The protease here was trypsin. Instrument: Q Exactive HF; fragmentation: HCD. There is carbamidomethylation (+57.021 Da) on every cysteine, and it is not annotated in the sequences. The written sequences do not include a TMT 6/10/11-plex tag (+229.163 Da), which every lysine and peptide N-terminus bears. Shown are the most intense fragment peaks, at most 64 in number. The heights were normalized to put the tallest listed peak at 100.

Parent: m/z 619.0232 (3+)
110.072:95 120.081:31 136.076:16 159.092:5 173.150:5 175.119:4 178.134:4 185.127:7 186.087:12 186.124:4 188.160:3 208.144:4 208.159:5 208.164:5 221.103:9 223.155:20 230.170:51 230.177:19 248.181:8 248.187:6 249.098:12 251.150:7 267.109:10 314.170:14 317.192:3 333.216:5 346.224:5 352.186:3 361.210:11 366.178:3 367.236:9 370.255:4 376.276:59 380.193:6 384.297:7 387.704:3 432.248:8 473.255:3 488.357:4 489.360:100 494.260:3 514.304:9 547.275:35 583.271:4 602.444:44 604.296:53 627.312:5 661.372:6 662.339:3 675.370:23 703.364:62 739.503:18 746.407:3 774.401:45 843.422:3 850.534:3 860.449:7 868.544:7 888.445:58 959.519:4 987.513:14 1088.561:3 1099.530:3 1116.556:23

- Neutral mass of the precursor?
  Mass (neutral) 1854.048 Da, computed as (m/z − 1.00728) × 3.

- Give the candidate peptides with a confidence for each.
  MADGVANVEHILK
Conf.: 99%

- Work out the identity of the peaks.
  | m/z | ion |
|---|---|
| 376.276 | y1 |
| 489.360 | y2 |
| 602.444 | y3 |
| 739.503 | y4 |
| 370.255 | y4(2+) |
| 868.544 | y5 |
| 361.210 | b1 |
| 432.248 | b2 |
| 547.275 | b3 |
| 604.296 | b4 |
| 703.364 | b5 |
| 774.401 | b6 |
| 888.445 | b7 |
| 987.513 | b8 |
| 1116.556 | b9 |
| 627.312 | b10(2+) |
| 850.534 | y5-H2O |
| 1099.530 | b9-NH3 |
| 333.216 | a1 |
| 675.370 | a5 |
| 746.407 | a6 |
| 860.449 | a7 |
| 959.519 | a8 |
| 1088.561 | a9 |
| 186.087 | int(AN) |
| 223.155 | int(HI-CO) |
| 249.098 | int(EH-H2O) |
| 251.150 | int(HI) |
| 267.109 | int(EH) |
| 366.178 | int(VEH) |
| 380.193 | int(EHI) |
| 110.072 | immonium H |
| 230.170 | intact tag |

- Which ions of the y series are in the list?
  y1, y2, y3, y4 and y5.

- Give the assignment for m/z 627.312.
  m/z: 627.312 | Ion: b10(2+) | Description: the first 10 residues (MADGVANVEH), charge 2+

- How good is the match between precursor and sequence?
  Against the calculated m/z of 619.0219, the error is +2.1 ppm.